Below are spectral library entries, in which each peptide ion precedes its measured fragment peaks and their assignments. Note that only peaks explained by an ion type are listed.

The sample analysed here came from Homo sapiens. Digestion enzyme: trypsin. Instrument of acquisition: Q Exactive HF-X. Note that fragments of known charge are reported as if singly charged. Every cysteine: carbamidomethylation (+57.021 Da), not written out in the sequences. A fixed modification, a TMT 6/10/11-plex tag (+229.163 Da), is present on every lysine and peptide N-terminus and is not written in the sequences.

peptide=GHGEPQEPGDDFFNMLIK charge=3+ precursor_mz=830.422
101.071	4	Q immonium
110.072	15	H immonium
120.081	30	F immonium
155.082	5	internal PG
198.124	5	internal PQ-CO
226.119	17	internal PQ
230.171	55	intact tag
262.120	8	internal FN
270.110	17	internal PGD
287.192	7	b1
355.162	14	internal EPQ
376.277	73	y1
385.136	44	internal PGDD
396.257	8	a2
424.252	19	b2
481.273	17	b3
489.361	56	y2
532.205	8	internal PGDDF
582.321	25	a4
602.446	35	y3
610.317	100	b4
707.369	19	b5
733.487	16	y4
807.433	13	a6
835.428	32	b6
847.531	17	y5
936.476	18	a7
964.472	49	b7
994.600	9	y6
1348.602	13	b11
Confidence in the match: 99%

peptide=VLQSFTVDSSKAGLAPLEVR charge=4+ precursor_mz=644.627
120.081	100	F immonium
173.129	16	internal TV-CO
175.119	30	y1
183.150	11	internal PL-CO
201.124	7	internal TV
211.144	8	internal PL
230.171	51	intact tag
274.188	44	y2
301.244	13	a1
329.239	38	b1
340.188	14	internal PLE
442.323	45	b2
542.387	8	a3
570.382	68	b3
596.341	7	y5-NH3
613.368	50	y5
629.419	9	a4
639.404	46	b4-H2O
641.906	7	y10^2+
647.358	7	internal DSSK
657.414	67	b4
684.405	13	y6
776.489	10	a5
804.484	19	b5
854.511	18	y8
887.519	27	b6-H2O
905.531	29	b6
925.548	18	y9
1369.839	16	y11
1456.872	44	y12
1571.898	55	y13
1670.967	23	y14
1772.016	20	y15
Confidence in the match: 99%

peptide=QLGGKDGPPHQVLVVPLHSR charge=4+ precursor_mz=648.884
101.071	7	Q immonium
110.072	14	H immonium
175.119	8	y1
230.171	24	intact tag
358.230	10	b1
382.184	5	y3-NH3
528.336	6	b3
587.336	6	internal GGKD
592.322	6	y5-NH3
609.349	28	y5
708.417	6	y6
807.486	14	y7
920.571	18	y8
1019.639	12	y9
1057.642	38	b6
1114.666	100	b7
1147.698	4	y10
1211.718	15	b8
1417.836	39	a10
1445.830	37	b10
1545.894	10	a11
1573.889	43	b11
Confidence in the match: 99%